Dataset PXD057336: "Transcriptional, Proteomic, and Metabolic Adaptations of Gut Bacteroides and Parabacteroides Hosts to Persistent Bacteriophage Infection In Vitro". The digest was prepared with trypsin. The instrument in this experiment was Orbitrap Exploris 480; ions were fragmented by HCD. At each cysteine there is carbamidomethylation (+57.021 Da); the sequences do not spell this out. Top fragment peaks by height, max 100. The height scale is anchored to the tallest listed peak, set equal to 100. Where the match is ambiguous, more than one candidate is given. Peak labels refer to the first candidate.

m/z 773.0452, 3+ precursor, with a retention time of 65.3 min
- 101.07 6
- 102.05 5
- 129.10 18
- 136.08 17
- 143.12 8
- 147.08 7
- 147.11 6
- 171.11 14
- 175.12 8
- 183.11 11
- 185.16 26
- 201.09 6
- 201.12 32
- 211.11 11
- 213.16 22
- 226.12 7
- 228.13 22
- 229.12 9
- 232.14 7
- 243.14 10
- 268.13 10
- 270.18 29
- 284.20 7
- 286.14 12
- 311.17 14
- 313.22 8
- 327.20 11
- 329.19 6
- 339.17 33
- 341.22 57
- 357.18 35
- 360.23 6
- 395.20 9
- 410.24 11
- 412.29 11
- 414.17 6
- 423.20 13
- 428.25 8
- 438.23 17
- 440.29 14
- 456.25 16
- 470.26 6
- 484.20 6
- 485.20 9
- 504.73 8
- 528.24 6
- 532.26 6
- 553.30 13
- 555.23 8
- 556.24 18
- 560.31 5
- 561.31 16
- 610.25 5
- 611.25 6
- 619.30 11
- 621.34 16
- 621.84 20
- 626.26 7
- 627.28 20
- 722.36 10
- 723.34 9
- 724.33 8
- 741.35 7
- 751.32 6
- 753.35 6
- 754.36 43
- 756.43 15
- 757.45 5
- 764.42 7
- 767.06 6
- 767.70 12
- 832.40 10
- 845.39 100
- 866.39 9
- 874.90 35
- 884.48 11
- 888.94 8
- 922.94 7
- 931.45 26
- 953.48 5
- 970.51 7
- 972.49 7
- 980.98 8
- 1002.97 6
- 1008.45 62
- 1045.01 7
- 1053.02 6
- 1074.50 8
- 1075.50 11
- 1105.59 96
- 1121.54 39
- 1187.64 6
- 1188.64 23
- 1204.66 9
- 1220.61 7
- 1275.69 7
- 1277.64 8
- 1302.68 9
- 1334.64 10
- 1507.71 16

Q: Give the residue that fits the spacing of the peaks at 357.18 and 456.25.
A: Here the gap is 99.07, a match for valine (V) with its residue mass of 99.07.

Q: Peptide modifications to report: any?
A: None to report.

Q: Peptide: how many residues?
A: 23 residues long.

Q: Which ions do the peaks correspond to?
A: y1 (175.12), y2 (232.14), y3 (395.20), y4 (532.26), y5 (619.30), y7 (845.39), y7²⁺ (423.20), y8 (1008.45), y8²⁺ (504.73), y9 (1121.54), y10 (1220.61), y11 (1277.64), y12 (1334.64), y14²⁺ (753.35), y17²⁺ (874.90), y18²⁺ (931.45), y19²⁺ (980.98), y21²⁺ (1045.01), b2 (229.12), b3 (286.14), b4 (357.18), b5 (456.25), y17-NH3²⁺ (866.39), y18-NH3²⁺ (922.94), b2-H2O (211.11), b3-H2O (268.13), b4-H2O (339.17), b5-H2O (438.23), a1 (102.05), a2 (201.12), int. VGA (228.13), int. AVI (284.20), int. VGAV (327.20), immonium Y (136.08)

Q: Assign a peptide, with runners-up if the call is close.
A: EVGAVIGGEGNGGVIYPESHYGR 99%
Probably mixed in: GIVAVPEVGEVYKGK, 2+, precursor 772.94. Ions: y1 (147.11), b2 (171.11), b3 (270.18), b4 (341.22), b5 (440.29), y10 (1105.59), y12 (1275.69)